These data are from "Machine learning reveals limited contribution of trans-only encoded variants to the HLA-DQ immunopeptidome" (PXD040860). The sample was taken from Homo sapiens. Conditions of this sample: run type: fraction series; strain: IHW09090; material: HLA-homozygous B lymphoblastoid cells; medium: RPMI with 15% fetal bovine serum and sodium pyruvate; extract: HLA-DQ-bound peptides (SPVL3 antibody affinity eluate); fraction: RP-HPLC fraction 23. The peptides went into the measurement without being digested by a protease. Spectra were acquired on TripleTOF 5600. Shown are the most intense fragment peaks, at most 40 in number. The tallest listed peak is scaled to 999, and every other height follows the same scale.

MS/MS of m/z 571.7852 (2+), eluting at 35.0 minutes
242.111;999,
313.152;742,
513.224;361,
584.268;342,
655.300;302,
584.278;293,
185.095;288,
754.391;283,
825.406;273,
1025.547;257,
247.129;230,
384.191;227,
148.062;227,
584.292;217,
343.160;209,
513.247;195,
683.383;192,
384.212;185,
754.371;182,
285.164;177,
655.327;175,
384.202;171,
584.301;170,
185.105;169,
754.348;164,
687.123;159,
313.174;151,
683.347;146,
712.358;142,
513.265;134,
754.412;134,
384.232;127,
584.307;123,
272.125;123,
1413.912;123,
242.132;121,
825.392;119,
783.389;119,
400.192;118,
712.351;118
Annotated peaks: {"148.062": "y1", "247.129": "y2", "185.095": "b2", "242.111": "b3", "313.152": "b4", "384.191": "b5", "513.224": "b6", "584.268": "b7", "655.300": "b8", "754.371": "b9", "825.406": "b10", "272.125": "int(AAE)", "343.160": "int(AAEA)"}
Match: [Acetyl]-AAGAAEAAVAAVE, probability 99%
Elemental formula: C48H79N13O19
Calculated monoisotopic mass: 1141.5615 Da
Cleavages seen: 11 of 12
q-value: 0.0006
Source protein: Glutaredoxin-3 (GLRX3, O76003)
Protein positions: 2-14
Species: Homo sapiens